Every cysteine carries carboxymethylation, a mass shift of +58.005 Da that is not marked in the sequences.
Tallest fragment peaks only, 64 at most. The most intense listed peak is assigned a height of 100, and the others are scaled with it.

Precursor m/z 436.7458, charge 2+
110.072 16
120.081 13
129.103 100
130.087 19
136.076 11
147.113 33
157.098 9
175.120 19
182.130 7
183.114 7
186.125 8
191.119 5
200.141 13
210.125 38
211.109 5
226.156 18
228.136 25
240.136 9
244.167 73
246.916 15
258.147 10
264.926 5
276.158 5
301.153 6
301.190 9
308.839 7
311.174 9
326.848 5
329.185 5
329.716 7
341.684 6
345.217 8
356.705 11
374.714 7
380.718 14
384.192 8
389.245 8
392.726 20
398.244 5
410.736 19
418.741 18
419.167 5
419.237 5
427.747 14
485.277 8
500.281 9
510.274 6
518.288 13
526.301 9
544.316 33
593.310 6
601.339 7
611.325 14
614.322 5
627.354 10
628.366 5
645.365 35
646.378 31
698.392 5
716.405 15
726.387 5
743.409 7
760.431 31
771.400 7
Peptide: (+27.99)-KATGAATPK
Probability correct: 90%
Mods: formylation on the N-terminus
Calculated monoisotopic mass: 871.4763 Da
Mass error: +0.8 ppm
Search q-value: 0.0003
Protein match: Histone H1.4 (H1-4, P10412)
Residues: 140-148
Taxon: Homo sapiens
Precursor neutral mass: 871.477 Da
Identified fragments: [(147.113, "y1"), (244.167, "y2"), (345.217, "y3"), (544.316, "y6"), (645.365, "y7"), (716.405, "y8"), (157.098, "b1"), (228.136, "b2"), (329.185, "b3"), (726.387, "b8"), (130.087, "y1-NH3"), (226.156, "y2-H2O"), (398.244, "y4-H2O"), (526.301, "y6-H2O"), (627.354, "y7-H2O"), (698.392, "y8-H2O"), (210.125, "b2-H2O"), (211.109, "b2-NH3"), (311.174, "b3-H2O"), (510.274, "b6-H2O"), (611.325, "b7-H2O"), (129.103, "a1"), (200.141, "a2"), (301.190, "a3"), (427.747, "precursor-H2O^2"), (301.153, "internal-ATGA")]

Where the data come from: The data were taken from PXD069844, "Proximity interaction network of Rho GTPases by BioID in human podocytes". The sample analysed here came from Homo sapiens. Sample details: material: immortalized podocytes, streptavidin pulldown; treatment: BioID bait Rac1; genotype: wild type. Digestion: trypsin. Instrument: Orbitrap Fusion.